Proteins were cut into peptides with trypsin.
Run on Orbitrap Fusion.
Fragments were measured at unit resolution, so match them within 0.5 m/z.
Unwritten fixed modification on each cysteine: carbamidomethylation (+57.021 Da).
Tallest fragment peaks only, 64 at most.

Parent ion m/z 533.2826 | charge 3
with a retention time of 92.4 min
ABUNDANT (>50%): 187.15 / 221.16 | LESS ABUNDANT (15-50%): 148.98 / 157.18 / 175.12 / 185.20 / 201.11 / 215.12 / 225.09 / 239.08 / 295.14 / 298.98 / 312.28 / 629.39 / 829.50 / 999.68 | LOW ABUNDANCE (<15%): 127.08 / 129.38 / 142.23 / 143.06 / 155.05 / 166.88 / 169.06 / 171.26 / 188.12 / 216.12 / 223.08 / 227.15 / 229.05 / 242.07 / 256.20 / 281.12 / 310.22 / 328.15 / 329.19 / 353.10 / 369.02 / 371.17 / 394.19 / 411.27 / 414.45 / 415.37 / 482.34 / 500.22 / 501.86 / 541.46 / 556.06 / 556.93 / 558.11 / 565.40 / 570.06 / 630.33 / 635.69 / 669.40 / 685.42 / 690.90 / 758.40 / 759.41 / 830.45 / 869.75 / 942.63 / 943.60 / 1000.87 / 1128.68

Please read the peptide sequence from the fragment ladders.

Precursor m/z 533.2826 at 3+ works out to 1596.826 Da neutral mass.

From the C-terminus, the y series, with water plus one proton (19.018) as its origin:
y1 175.12: +156.10 = R
y2 312.28: +137.16 = H
y3 411.27: +98.99 = V
y5 629.39: +218.12 = perhaps A + F, or A + M(+15.99), or M + S (order unknown)
y6 758.40: +129.01 = E
y7 829.50: +71.10 = A
y8 942.63: +113.13 = L/I
y9 999.68: +57.05 = G
y10 1128.68: +129.00 = E
From the last y ion to the intact peptide (MH+): 469.15 = a stretch of undetermined residues

Starting from a proton (1.007), the b series reads from the N-terminus:
b2 215.12: +214.11 = perhaps D + V, or L/I + T (order unknown)
b3 328.15: +113.03 = L/I

Between the cleavages of b 328.15 and y 1128.68, by the precursor mass: 142.01 = tentatively A + A

Putting the steps together: <214.11>L<142.01>EGLAE<218.12>VHR. This is not a full sequence. Leu and Ile weigh the same, so both are written L.

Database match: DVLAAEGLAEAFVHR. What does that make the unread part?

214.11 = DV (calculated 214.095)
142.01 = AA (calculated 142.074)
218.12 = AF (calculated 218.106)
Calculated mass 1596.826 Da; observed 1596.826 Da.

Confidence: confident
Ions assigned:
m/z 175.12: y1
m/z 312.28: y2
m/z 411.27: y3
m/z 629.39: y5
m/z 758.40: y6
m/z 829.50: y7
m/z 942.63: y8
m/z 999.68: y9
m/z 500.22: y9++
m/z 1128.68: y10
m/z 215.12: b2
m/z 328.15: b3
m/z 157.18: y1-H2O
m/z 295.14: y2-NH3
m/z 556.06: y10-H2O++
m/z 310.22: b3-H2O
m/z 187.15: a2
m/z 630.33: y5 iso1
m/z 759.41: y6 iso1
m/z 830.45: y7 iso1
m/z 1000.87: y9 iso1